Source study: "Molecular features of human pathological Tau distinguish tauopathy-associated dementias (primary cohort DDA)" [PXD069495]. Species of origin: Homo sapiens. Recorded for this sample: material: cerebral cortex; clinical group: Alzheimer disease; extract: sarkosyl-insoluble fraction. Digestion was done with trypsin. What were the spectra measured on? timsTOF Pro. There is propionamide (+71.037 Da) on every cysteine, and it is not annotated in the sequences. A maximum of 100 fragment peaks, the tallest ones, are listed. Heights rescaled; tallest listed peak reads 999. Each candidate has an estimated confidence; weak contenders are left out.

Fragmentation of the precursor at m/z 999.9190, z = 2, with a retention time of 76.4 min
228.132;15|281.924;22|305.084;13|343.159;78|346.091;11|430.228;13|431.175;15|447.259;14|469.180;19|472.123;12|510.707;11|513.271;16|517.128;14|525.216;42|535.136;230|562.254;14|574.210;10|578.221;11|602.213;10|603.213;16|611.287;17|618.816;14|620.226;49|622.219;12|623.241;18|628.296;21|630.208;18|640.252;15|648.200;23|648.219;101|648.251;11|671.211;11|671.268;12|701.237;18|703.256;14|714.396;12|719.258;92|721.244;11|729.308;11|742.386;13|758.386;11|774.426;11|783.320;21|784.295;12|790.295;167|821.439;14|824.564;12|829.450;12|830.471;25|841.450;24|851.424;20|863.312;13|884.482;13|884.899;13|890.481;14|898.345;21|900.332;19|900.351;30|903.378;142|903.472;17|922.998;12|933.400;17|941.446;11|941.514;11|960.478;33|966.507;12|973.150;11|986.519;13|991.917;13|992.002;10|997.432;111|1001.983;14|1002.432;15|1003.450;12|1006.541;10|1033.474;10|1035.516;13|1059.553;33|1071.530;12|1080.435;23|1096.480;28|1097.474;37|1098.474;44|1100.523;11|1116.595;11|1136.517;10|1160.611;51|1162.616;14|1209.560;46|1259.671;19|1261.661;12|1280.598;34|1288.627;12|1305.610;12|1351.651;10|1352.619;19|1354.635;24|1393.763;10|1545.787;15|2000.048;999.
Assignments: 305.084 -> b(2); 346.091 -> int DDD; 517.128 -> b(4)-H2O; 525.216 -> y(4); 535.136 -> b(4); 620.226 -> a(5); 630.208 -> b(5)-H2O; 648.219 -> b(5); 701.237 -> b(6)-H2O; 719.258 -> b(6); 783.320 -> y(7); 790.295 -> b(7); 898.345 -> y(8); 903.378 -> b(8); 1002.432 -> b(9); 1096.480 -> y(10); 1097.474 -> y(10) iso1; 1098.474 -> y(10) iso2; 1209.560 -> y(11); 1280.598 -> y(12); 1351.651 -> y(13)
Match: [+42.0106]-M[+15.9949]DDDIAALVVDNGSGM[+15.9949]CK
Probability correct: 90%
Close rivals: none close
Mods: acetylation on the N-terminus, oxidation on M1 and oxidation on M16
Calculated monoisotopic mass: 1997.8380 Da
Matched intensity: 33%
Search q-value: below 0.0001
Source protein: Actin, cytoplasmic 1 (ACTB, P60709)
Species: Homo sapiens
Precursor neutral mass: 1997.823 Da
Likely also present: DVQIGDIVTVGECRPLSK, charge 2, m/z 1000.52; its peaks: 343.159 -> b(3); 513.271 -> b(5); 628.296 -> b(6); 774.426 -> y(6); 903.472 -> y(7); 1160.611 -> y(10)